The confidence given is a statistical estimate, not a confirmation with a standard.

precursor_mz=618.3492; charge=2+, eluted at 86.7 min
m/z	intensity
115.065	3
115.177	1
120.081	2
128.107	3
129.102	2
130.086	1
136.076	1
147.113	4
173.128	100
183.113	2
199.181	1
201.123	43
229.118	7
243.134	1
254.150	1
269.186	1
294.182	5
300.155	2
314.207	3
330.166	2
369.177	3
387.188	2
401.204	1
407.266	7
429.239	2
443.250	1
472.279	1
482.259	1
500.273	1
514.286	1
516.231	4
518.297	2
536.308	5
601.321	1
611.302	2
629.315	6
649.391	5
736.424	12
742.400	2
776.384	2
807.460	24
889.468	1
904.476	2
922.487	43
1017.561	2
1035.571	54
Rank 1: SILDASLELFK, probability 99%
Molecular formula: C57H94N12O18 | Calculated mass: 1234.6809 Da | Cleavages seen: 9 of 10 | Stretches of unproven order: S1-I2
Identified fragments:
115.065	3	?
115.177	1	?
120.081	2	imm F
128.107	3	?
129.102	2	y1-H2O
130.086	1	y1-NH3
136.076	1	?
147.113	4	y1
173.128	100	a2
183.113	2	b2-H2O
199.181	1	?
201.123	43	b2
229.118	7	internal LD
243.134	1	internal LE
254.150	1	?
269.186	1	?
294.182	5	y2
300.155	2	internal LDA
314.207	3	b3
330.166	2	internal SLE
369.177	3	?
387.188	2	internal LDAS
401.204	1	internal ASLE
407.266	7	y3
429.239	2	b4
443.250	1	internal SLEL
472.279	1	a5
482.259	1	b5-H2O
500.273	1	b5
514.286	1	?
516.231	4	?
518.297	2	y4-H2O
536.308	5	y4
601.321	1	?
611.302	2	?
629.315	6	?
649.391	5	y5
736.424	12	y6
742.400	2	?
776.384	2	?
807.460	24	y7
889.468	1	?
904.476	2	y8-H2O
922.487	43	y8
1017.561	2	y9-H2O
1035.571	54	y9

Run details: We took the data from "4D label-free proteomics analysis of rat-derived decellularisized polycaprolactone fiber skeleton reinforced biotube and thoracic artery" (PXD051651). The specimen is from Rattus norvegicus. Experimental condition: material: decellularized polycaprolactone fiber reinforced biotube. Proteolytic enzyme: trypsin. Which instrument and fragmentation? Orbitrap Fusion and HCD.